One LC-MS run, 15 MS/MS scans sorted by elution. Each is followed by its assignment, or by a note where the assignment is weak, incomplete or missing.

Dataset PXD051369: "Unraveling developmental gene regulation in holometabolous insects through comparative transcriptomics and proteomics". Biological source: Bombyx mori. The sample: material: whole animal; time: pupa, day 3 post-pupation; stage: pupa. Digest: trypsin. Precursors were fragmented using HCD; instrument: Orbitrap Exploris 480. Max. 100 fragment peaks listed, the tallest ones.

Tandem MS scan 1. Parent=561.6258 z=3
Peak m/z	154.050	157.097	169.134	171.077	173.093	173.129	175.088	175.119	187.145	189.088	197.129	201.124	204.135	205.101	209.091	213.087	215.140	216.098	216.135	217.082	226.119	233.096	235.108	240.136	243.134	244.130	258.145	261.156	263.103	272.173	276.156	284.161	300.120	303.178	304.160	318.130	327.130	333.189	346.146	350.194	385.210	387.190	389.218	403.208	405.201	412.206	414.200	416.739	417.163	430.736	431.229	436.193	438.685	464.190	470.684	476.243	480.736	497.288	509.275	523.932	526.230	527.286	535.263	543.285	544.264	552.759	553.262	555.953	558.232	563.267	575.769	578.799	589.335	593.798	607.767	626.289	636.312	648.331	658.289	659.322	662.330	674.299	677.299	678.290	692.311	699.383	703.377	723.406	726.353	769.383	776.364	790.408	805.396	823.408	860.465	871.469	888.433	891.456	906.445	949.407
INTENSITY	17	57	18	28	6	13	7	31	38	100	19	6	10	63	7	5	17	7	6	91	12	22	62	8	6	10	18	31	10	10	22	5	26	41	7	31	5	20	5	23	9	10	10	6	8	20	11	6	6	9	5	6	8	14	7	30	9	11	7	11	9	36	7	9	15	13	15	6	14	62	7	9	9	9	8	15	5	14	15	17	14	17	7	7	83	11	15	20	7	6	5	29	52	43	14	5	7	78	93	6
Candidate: (+26)-LGSKDPVHPNDHVNK
Certainty: 80%
Annotated peaks:
  805.396 y7-H2O
  823.408 y7
  527.286 b5
  261.156 y2
  412.206 y7++
  723.406 b7
  197.129 b2
  169.134 a2
  662.330 b12++
  860.465 b8
  497.288 y4
  244.130 y2-NH3
  578.799 y10++
  480.736 y8++
  593.798 b11++
  430.736 b8++
  304.160 b6-NH3++
  509.275 b5-H2O
  726.353 y6
  555.953 prec-NH3+++
  284.161 b3
  636.312 y11++

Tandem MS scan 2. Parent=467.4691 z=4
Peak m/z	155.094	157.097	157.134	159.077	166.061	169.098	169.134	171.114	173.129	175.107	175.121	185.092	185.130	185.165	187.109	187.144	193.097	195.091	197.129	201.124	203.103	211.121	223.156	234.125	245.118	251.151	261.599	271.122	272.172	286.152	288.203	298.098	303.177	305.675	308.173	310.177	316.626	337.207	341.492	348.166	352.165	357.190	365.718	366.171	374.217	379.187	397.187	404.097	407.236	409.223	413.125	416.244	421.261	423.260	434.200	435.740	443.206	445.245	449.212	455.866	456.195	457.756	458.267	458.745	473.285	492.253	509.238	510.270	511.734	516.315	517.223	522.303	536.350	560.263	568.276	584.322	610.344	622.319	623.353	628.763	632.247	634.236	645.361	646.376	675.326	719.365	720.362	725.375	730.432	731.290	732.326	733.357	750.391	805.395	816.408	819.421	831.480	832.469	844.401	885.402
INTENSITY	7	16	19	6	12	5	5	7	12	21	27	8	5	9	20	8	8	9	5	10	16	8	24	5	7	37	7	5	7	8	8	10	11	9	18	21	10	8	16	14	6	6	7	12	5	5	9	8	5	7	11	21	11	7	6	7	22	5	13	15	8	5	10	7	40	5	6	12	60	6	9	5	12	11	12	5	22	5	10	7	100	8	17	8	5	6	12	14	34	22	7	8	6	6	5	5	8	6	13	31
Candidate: AREC(cam)DVLHC(cam)DHGLQR with an M+1 precursor
Certainty: 99%
PTMs: carbamidomethylation on C4 and carbamidomethylation on C9
Matched intensity: 38%
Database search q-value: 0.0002
Annotated peaks:
  632.247 b5
  511.734 y8++
  473.285 y4
  885.402 y7
  175.121 y1
  443.206 y7++
  610.344 y5
  308.173 HGL internal
  341.492 y8+++
  725.375 y6
  844.401 b7
  568.276 y9++
  303.177 y2
  413.125 HC(cam)D internal
  316.626 b5++
  517.223 b4
  305.675 y5++
  211.121 b2-NH3
  286.152 y2-NH3
  628.763 b10++
  434.200 y7-H2O++
  357.190 b3
  675.326 y11++
  816.408 a7
  379.187 y9+++

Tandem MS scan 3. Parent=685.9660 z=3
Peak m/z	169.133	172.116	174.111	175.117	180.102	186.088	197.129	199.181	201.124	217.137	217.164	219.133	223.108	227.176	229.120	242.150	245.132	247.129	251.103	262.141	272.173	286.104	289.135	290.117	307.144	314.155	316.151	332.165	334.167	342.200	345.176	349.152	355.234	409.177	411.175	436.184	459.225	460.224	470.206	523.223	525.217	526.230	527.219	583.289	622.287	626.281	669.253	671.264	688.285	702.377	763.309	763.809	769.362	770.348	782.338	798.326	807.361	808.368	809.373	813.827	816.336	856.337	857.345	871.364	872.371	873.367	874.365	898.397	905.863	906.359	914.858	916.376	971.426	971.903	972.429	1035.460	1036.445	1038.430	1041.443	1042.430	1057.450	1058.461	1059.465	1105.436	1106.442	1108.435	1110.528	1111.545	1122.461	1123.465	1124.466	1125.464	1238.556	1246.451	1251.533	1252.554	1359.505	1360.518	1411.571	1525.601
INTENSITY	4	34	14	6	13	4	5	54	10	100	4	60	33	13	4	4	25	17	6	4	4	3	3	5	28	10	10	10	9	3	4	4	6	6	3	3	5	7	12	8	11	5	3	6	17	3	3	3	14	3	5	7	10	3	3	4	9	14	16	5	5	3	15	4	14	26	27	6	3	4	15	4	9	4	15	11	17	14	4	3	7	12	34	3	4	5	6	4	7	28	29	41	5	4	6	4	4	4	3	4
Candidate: LLDSTNC(cam)SEHEGELYC(cam)K with an M+1 precursor
Certainty: 99%
PTMs: carbamidomethylation on C7 and carbamidomethylation on C16
Matched intensity: 25%
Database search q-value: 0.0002
Annotated peaks:
  199.181 a2
  307.144 y2
  874.365 b8-NH3
  873.367 b8-H2O
  914.858 y15++
  857.345 y14++
  227.176 b2
  470.206 y3
  1035.460 y8
  769.362 y6
  316.151 LDS internal
  763.809 y12++ isotope
  898.397 y7
  1251.533 y10
  583.289 y4
  813.827 y13++
  290.117 y2-NH3
  763.309 y12++
  906.359 y15-NH3++
  1525.601 y12
  1411.571 y11
  289.135 y2-H2O
  342.200 b3
  905.863 y15-H2O++

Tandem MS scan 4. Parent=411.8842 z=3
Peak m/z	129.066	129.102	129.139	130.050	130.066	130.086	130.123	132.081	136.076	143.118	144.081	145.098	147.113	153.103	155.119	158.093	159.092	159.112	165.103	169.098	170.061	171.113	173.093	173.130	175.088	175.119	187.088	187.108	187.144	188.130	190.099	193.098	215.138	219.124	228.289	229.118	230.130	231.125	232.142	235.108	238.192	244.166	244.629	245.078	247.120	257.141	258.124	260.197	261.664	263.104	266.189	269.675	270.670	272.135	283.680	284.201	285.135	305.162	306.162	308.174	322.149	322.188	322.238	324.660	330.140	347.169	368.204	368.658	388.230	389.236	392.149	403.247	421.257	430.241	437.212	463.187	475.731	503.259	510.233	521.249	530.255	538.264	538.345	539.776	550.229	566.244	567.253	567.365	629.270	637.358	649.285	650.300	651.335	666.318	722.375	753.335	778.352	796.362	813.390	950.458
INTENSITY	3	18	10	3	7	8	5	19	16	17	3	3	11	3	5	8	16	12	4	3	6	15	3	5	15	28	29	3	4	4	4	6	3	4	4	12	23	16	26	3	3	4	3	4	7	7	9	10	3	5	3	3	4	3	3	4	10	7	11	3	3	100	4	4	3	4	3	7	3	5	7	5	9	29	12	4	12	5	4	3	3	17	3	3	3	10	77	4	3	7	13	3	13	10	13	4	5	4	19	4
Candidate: (ac)-LKHFQTDFR
Certainty: 85%
PTMs: acetylation on the N-terminus
Precursor mass error: +0.5 ppm
Matched intensity: 27%
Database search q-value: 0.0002
Annotated peaks:
  322.188 y2
  175.119 y1
  813.390 y6
  538.264 y4
  475.731 y7++
  437.212 y3
  666.318 y5
  421.257 b3
  158.093 y1-NH3
  305.162 y2-NH3
  403.247 b3-H2O
  284.201 b2
  950.458 y7
  796.362 y6-NH3
  324.660 y5-H2O++
  266.189 b2-H2O
  539.776 y8++

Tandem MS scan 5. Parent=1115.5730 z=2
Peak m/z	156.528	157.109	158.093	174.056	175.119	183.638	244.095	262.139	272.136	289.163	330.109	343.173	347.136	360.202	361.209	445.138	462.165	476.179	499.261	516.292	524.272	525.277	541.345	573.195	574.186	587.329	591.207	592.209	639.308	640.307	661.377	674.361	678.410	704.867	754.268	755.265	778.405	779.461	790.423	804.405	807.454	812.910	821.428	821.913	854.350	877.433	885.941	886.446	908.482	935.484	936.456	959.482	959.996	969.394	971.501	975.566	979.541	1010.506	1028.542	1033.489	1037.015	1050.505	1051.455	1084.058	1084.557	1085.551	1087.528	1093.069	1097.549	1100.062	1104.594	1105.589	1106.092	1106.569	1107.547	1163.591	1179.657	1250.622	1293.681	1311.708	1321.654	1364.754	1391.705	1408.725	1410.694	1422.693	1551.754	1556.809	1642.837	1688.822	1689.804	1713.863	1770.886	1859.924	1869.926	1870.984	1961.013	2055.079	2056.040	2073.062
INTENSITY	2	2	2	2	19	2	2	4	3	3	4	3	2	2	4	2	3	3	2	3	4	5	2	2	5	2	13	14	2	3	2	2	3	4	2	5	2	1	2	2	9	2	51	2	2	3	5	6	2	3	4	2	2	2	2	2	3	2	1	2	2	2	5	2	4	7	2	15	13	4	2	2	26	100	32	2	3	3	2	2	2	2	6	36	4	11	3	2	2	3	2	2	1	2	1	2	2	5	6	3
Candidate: RLTGLHETASINDFSAGVANR with an M+1 precursor
Certainty: 99%
PTMs: none
Matched intensity: 64%
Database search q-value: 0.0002
Annotated peaks:
  1106.569 prec-NH3++
  821.428 y8
  1408.725 b13
  1106.092 prec-H2O++
  175.119 y1
  1422.693 y14
  807.454 b7
  2056.040 y20-NH3
  1391.705 b13-NH3
  886.446 b17++ isotope
  885.941 b17++
  525.277 b10-NH3++
  704.867 b13++
  936.456 y9
  2073.062 y20
  1250.622 y12
  516.292 y5
  1551.754 y15
  1688.822 y16
  289.163 y2
  272.136 y2-NH3
  1179.657 b11
  935.484 b18++
  343.173 y3-NH3
  877.433 b17-NH3++
  678.410 b6
  979.541 b9
  157.109 y1-H2O
  674.361 y7
  541.345 b5
  587.329 y6
  1050.505 y10
  1321.654 y13
  790.423 b7-NH3
  1293.681 b12
  804.405 y8-NH3
  661.377 b6-NH3
  360.202 y3
  1037.015 y20++
  499.261 y5-NH3
  1163.591 y11
  1713.863 b16
  908.482 b8
  778.405 b14++
  812.910 b15-H2O++
  1642.837 b15
  1033.489 y10-NH3
  821.913 b15++
  158.093 y1-NH3
  1869.926 b18
  1770.886 b17
  779.461 a7

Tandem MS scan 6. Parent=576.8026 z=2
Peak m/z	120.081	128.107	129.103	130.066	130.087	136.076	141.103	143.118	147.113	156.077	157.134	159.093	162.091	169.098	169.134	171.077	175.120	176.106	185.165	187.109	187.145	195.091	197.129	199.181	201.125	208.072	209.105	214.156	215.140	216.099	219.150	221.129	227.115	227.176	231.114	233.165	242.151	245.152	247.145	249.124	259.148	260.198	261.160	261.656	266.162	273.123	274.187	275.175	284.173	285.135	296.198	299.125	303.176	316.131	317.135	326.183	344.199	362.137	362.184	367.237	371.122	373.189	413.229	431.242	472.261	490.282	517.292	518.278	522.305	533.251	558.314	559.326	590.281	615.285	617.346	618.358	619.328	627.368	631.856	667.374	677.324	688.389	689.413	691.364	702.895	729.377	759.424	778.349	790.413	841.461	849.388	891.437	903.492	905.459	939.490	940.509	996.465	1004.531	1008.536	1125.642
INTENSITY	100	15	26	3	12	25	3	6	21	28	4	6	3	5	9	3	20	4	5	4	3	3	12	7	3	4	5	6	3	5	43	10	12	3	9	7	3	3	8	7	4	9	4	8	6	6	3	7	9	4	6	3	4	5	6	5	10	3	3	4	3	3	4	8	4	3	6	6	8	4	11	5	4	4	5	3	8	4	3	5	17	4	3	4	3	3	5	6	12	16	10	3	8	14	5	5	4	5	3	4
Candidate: FVDVM(ox)IFHK with an M+1 precursor
Certainty: 95%
PTMs: oxidation on M5
Matched intensity: 35%
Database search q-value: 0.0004
Annotated peaks:
  120.081 Imm-F
  219.150 a2
  129.103 y1-H2O
  147.113 y1
  841.461 y7-CH4SO
  905.459 y7
  130.087 y1-NH3
  284.173 y2
  247.145 b2
  431.242 y3
  266.162 y2-H2O
  1004.531 y8
  691.364 y5
  413.229 y3-H2O
  627.368 y5-CH4SO
  362.137 DVM(ox) internal

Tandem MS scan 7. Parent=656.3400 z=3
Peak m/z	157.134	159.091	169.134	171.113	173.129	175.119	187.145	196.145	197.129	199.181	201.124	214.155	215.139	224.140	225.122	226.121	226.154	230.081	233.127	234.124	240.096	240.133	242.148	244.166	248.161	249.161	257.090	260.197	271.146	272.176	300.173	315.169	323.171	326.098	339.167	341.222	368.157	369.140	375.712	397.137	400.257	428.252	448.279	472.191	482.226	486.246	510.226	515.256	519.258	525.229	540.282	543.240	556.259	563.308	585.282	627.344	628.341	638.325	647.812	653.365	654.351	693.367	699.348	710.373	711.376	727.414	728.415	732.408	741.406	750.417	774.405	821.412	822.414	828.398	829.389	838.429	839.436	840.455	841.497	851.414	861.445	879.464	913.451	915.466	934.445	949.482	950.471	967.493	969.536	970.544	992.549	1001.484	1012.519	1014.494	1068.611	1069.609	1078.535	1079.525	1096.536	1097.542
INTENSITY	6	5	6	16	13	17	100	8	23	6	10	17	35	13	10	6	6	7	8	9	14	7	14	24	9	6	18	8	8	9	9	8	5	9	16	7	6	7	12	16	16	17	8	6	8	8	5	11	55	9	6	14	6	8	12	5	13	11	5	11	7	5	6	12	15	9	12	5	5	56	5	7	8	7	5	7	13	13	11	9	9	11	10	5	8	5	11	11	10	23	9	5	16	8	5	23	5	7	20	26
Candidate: QLNFVDEKIEPPQPSPK with an M+1 precursor
Certainty: 20%
Close rivals: QLN(deam)FVDEKIEPPQPSPK - 15%
The 1 Da shift has two readings: isotope or deamidation.
Annotated peaks (first sequence):
  750.417 y7
  244.166 y2
  214.155 a2
  428.252 y4
  339.167 b3-NH3
  242.148 b2
  224.140 b2-H2O
  375.712 y7++
  879.464 y8
  653.365 y6
  225.122 b2-NH3
  992.549 y9
  861.445 y8-H2O
  828.398 b7-H2O
  699.348 b6-H2O
  226.154 y2-H2O
  732.408 y7-H2O

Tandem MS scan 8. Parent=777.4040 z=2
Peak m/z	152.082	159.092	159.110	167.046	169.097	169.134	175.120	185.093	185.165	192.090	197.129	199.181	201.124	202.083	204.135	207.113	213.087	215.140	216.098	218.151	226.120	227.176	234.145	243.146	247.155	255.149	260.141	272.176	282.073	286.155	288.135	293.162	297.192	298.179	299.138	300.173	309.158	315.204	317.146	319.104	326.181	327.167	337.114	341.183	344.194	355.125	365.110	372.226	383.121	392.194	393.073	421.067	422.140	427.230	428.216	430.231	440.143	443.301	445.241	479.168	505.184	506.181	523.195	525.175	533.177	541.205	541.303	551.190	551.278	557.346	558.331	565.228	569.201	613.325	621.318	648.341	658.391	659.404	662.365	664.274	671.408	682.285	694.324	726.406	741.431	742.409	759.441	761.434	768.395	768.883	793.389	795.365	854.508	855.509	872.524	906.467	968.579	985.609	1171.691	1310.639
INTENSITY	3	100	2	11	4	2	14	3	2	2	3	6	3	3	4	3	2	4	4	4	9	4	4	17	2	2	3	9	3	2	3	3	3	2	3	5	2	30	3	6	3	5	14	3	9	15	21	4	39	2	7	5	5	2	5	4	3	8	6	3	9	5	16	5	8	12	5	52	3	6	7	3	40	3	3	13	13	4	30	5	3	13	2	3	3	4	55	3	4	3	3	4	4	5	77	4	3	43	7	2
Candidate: unassigned

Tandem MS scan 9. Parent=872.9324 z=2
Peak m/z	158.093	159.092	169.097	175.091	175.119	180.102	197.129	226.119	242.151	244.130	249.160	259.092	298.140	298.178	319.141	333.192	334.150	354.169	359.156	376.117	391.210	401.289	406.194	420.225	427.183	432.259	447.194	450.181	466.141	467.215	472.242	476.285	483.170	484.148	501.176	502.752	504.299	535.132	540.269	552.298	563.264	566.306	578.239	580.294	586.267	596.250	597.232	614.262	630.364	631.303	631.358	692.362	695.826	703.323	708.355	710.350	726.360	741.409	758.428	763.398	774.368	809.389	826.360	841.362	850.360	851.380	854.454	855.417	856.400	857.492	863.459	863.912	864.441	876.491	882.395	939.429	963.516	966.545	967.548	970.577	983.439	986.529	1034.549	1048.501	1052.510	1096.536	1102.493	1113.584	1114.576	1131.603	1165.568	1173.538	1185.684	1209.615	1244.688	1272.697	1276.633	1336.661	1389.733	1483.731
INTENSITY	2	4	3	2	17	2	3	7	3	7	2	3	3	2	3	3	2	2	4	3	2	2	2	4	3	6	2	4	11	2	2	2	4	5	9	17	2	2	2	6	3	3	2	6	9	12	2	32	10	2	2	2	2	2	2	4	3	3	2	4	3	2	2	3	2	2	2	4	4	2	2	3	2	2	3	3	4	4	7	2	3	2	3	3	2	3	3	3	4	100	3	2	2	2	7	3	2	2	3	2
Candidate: C(cam)N(-nh3)DKIPASIASEISTR
Certainty: 70%
Annotated peaks:
  1131.603 y11
  614.262 b5
  175.119 y1
  596.250 b5-H2O
  586.267 a5
  501.176 b4
  1244.688 y12
  244.130 DK internal
  484.148 b4-NH3
  763.398 y7
  483.170 b4-H2O
  963.516 y9
  1114.576 y11-NH3
  1034.549 y10
  1113.584 y11-H2O
  169.097 PA internal
  566.306 y11++
  692.362 y6
  597.232 b5-NH3
  476.285 y4
  876.491 y8
  851.380 b8-H2O
  158.093 y1-NH3

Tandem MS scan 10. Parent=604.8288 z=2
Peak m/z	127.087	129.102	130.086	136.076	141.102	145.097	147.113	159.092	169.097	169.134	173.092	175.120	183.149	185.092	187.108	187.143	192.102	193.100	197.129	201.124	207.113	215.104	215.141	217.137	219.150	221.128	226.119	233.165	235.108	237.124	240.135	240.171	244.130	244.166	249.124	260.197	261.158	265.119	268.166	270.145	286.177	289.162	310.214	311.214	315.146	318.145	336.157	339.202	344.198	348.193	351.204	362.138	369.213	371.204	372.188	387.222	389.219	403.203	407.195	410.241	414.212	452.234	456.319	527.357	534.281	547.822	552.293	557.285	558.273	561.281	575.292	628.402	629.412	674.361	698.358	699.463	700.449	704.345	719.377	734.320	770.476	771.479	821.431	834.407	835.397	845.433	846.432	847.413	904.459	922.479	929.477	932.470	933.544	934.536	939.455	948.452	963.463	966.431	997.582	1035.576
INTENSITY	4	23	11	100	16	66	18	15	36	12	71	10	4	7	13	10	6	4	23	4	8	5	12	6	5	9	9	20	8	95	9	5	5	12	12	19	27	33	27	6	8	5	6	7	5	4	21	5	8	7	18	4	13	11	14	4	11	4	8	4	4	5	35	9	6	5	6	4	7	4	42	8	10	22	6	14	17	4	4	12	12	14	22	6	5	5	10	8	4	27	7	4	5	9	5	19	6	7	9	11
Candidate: TALTFVWQNK with an M+1 precursor
Certainty: 99%
PTMs: none
Matched intensity: 35%
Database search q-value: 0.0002
Annotated peaks:
  173.092 b2
  145.097 a2
  575.292 y4
  922.479 y7
  268.166 b3-H2O
  261.158 y2
  129.102 y1-H2O
  674.361 y5
  821.431 y6
  147.113 y1
  159.092 Imm-W
  372.188 y3-NH3
  369.213 b4-H2O
  130.086 y1-NH3
  371.204 y3-H2O
  1035.576 y8
  389.219 y3
  286.177 b3
  558.273 y4-NH3
  929.477 b8-H2O
  348.193 TFV internal
  244.130 y2-NH3
  904.459 y7-H2O
  387.222 b4
  414.212 VWQ internal
  557.285 y4-H2O
  561.281 FVWQ internal

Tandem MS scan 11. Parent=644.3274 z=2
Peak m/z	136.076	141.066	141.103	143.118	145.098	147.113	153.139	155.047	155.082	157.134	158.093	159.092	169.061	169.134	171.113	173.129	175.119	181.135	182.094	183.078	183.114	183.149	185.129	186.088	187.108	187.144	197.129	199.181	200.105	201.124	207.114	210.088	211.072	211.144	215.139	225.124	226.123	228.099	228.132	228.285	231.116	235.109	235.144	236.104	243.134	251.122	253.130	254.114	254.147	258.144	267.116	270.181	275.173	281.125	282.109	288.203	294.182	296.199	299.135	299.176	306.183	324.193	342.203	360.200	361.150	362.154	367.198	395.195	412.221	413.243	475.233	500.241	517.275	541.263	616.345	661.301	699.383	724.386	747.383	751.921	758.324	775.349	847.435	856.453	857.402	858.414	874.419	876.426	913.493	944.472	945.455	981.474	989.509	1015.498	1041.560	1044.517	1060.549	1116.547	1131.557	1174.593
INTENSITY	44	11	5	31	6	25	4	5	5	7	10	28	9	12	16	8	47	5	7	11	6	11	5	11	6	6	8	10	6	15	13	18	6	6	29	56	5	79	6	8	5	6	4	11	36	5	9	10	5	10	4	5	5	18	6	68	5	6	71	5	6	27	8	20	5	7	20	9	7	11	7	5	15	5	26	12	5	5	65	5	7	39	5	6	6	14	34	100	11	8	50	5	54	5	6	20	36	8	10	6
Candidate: (ac)-ANALEMVNDIR
Certainty: 65%
Annotated peaks:
  876.426 y7
  228.099 b2
  299.135 b3
  288.203 y2
  747.383 y6
  225.124 LE-H2O internal
  989.509 y8
  175.119 y1
  243.134 LE internal
  1060.549 y9
  215.139 LE-CO internal
  616.345 y5
  210.088 b2-H2O
  281.125 b3-H2O
  517.275 y4
  858.414 y7-H2O
  186.088 NA internal
  158.093 y1-NH3
  395.195 b4-NH3
  412.221 b4
  157.134 AL-CO internal
  211.072 b2-NH3
  1174.593 y10
  200.105 a2
  282.109 b3-NH3
  231.116 MV internal
  185.129 AL internal
  541.263 b5

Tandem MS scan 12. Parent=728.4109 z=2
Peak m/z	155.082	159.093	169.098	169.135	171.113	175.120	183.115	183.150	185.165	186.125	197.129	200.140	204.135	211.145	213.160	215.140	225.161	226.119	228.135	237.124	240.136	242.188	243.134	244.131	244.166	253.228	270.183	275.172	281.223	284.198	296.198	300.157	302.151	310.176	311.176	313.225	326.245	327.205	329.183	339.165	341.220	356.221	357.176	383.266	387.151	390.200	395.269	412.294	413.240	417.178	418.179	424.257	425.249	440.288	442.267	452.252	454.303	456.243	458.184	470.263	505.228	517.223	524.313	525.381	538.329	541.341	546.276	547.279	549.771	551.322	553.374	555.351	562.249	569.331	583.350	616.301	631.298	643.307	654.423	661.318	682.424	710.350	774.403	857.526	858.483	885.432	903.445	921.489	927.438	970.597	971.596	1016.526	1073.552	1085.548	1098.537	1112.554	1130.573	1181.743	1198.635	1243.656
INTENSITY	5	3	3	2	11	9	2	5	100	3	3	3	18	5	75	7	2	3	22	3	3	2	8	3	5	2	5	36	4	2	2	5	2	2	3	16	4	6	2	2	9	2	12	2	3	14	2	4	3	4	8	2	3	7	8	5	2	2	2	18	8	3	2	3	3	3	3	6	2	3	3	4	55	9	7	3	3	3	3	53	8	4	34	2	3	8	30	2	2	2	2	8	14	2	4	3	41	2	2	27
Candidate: not identified

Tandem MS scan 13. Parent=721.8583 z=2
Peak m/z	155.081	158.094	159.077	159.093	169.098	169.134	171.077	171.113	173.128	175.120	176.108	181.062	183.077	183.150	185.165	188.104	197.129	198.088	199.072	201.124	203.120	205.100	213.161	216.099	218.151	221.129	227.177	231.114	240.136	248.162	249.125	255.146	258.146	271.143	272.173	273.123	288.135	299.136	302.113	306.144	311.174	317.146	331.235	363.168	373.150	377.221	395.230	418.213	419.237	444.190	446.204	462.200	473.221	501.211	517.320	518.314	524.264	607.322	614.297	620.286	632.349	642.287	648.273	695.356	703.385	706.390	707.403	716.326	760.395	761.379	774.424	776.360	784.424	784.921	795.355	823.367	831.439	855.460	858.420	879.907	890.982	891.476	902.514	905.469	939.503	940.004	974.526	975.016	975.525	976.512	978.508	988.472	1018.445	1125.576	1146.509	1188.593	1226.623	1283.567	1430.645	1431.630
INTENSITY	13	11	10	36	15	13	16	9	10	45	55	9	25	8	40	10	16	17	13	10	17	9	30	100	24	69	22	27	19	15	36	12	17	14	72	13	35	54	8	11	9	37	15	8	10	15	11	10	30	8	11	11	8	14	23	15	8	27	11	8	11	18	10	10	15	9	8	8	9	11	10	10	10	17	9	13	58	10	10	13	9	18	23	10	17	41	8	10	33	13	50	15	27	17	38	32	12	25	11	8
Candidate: TNTFFGAADWIAK with an M+1 precursor
Certainty: 99%
PTMs: none
Matched intensity: 27%
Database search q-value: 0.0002
Annotated peaks:
  216.099 b2
  831.439 y8
  299.136 b3-H2O
  978.508 y9
  317.146 b3
  159.093 Imm-W
  218.151 y2
  517.320 y4
  1125.576 y10
  198.088 b2-H2O
  331.235 y3
  703.385 y6
  199.072 b2-NH3
  1226.623 y11
  446.204 b4-H2O
  201.124 y2-NH3
  188.104 a2
  373.150 ADW internal
  774.424 y7
  363.168 NTF internal
  444.190 AADW internal

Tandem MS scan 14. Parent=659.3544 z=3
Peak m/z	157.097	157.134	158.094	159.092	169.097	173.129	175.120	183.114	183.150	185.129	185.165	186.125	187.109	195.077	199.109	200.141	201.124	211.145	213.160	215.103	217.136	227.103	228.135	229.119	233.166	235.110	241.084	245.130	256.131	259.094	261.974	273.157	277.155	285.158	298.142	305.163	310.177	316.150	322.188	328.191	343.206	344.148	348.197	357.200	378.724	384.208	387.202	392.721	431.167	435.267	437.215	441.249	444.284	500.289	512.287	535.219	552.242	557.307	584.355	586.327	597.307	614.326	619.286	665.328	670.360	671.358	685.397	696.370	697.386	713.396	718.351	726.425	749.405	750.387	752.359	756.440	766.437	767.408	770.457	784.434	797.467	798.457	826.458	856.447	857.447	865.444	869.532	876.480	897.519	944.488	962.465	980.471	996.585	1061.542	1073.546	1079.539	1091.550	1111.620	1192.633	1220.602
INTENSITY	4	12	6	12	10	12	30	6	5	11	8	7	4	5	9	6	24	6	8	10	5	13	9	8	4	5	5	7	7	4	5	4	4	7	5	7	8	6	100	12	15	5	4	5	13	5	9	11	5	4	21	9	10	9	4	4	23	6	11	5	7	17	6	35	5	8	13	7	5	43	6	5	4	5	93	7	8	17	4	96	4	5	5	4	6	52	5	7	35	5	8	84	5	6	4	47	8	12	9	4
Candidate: SK(cam)NLGGVAIVDLSLDDFR
Certainty: 55%
Close rivals: (cam)-SKNLGGVAIVDLSLDDFR - 20%
Too few site-determining ions to place the modification firmly.
Annotated peaks (first sequence):
  322.188 y2
  784.434 b8
  752.359 y6
  980.471 y8
  865.444 y7
  1079.539 y9
  713.396 b7
  665.328 y5
  897.519 b9
  175.120 y1
  201.124 LS internal
  552.242 y4
  437.215 y3
  614.326 b6
  767.408 b8-NH3
  685.397 a7
  1111.620 b11
  173.129 LS-CO internal
  157.134 AI-CO internal
  185.129 AI internal
  392.721 b8++
  215.103 VD internal
  228.135 NL internal
  387.202 b3
  500.289 b4
  1192.633 y10
  185.165 IV-CO internal
  962.465 y8-H2O
  213.160 IV internal
  229.119 DL internal
  696.370 b7-NH3
  256.131 b2-NH3
  305.163 y2-NH3
  597.307 b6-NH3
  756.440 a8
  285.158 NLG internal
  183.114 LS-H2O internal
  557.307 b5
  200.141 NL-CO internal
  158.094 y1-NH3
  316.150 DLS internal
  344.148 LDD internal
  357.200 b7++
  996.585 b10
  384.208 b8-NH3++
  298.142 DLS-H2O internal
  273.157 b2
  535.219 y4-NH3
  157.097 GV internal
  187.109 VD-CO internal
  348.197 b7-H2O++

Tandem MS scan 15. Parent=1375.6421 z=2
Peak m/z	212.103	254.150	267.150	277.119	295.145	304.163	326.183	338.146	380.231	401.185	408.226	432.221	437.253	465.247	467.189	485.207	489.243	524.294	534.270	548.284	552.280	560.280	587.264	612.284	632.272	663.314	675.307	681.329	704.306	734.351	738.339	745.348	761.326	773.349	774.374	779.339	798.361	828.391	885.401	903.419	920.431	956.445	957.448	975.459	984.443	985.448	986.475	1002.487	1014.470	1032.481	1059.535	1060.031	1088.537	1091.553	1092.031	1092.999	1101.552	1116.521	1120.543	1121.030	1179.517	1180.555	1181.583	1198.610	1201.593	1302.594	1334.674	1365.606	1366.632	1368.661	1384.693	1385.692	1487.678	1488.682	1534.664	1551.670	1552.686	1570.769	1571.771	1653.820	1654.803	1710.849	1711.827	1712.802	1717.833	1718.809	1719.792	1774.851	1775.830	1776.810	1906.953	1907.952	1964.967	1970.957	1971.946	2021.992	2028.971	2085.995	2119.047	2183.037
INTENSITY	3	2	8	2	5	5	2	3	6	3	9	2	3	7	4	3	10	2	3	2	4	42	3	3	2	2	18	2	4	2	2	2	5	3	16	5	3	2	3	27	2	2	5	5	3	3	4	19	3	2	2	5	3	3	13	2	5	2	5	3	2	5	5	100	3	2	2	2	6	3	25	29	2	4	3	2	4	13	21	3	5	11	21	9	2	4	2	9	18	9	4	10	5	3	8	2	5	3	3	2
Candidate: FFESGPGGPVGM(ox)WWPVVEVDAGQER with an M+1 precursor
Certainty: 99%
PTMs: oxidation on M12
Matched intensity: 66%
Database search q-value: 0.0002
Annotated peaks:
  1198.610 y11
  560.280 y5
  1385.692 y12 isotope
  903.419 y8
  1384.693 y12
  1571.771 y13 isotope
  1002.487 y9
  675.307 y6
  774.374 y7
  1570.769 y13
  489.243 y4
  1907.952 y17-CH4SO isotope
  408.226 PGGPV internal
  1971.946 y17 isotope
  267.150 a2
  465.247 PGGPVG internal
  1366.632 prec-NH3++
  957.448 b10-H2O
  1101.552 y10
  295.145 b2
  1181.583 y11-NH3
  779.339 b8
  304.163 y2
  975.459 b10
  761.326 b8-H2O
  1906.953 y17-CH4SO
  704.306 b7-H2O
  1552.686 b14 isotope
  1488.682 b14-CH4SO isotope
  773.349 PVGM(ox)WW internal
  1970.957 y17
  885.401 y8-H2O
  212.103 GPG internal
  587.264 PVGM(ox)W internal
  401.185 PVGM(ox) internal
  432.221 y3
  277.119 FE internal
  1551.670 b14
  1365.606 b13
  1032.481 b11
  1179.517 b12
  1487.678 b14-CH4SO
  254.150 GPV internal